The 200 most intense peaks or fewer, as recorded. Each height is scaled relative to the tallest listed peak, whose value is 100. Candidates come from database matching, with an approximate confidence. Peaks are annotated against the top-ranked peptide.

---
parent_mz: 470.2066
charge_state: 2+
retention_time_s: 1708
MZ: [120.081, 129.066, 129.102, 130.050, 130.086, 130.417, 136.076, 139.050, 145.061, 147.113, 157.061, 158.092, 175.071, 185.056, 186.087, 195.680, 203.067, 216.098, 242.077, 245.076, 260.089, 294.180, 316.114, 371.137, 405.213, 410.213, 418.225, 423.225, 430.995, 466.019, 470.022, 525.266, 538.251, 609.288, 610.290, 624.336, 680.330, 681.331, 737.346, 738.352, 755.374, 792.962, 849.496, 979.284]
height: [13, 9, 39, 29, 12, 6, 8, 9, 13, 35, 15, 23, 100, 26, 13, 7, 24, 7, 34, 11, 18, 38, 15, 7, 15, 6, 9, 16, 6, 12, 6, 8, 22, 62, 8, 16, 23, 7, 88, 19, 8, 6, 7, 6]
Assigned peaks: 147.113 (y1 +K), 294.180 (y2 +F), 423.225 (y3 +E), 538.251 (y4 +D), 609.288 (y5 +A), 680.330 (y6 +A), 737.346 (y7 +G), 203.067 (b2 +DS), 260.089 (b3 +G), 129.102 (y1-18), 130.086 (y1-17), 405.213 (y3-18), 185.056 (b2-18), 242.077 (b3-18), 175.071 (a2), 129.066 (internal GA), 145.061 (internal SG), 216.098 (internal SGA), 245.076 (internal DE), 316.114 (internal ADE), 120.081 (F immonium), 610.290 (y5 M+1), 681.331 (y6 M+1), 738.352 (y7 M+1)
Peptide: DSGAADEFK (confidence 0.99)
PTMs: none
Chemical formula: C39H58N10O17
Monoisotopic mass: 938.3981 Da
Mass error: +0.5 ppm
Cleavages seen: 7 of 8
Protein match: FACT complex subunit SSRP1 (LOC113501845, A0A7E5WEV0)
Position in protein: 616-624
Observed mass: 938.399 Da
Stretches of unproven order: D1-S2

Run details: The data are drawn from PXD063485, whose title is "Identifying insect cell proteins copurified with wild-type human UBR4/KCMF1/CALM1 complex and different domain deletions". Organism of origin: Trichoplusia ni. Enzyme: trypsin. Data were collected with HCD fragmentation on Orbitrap Exploris 480.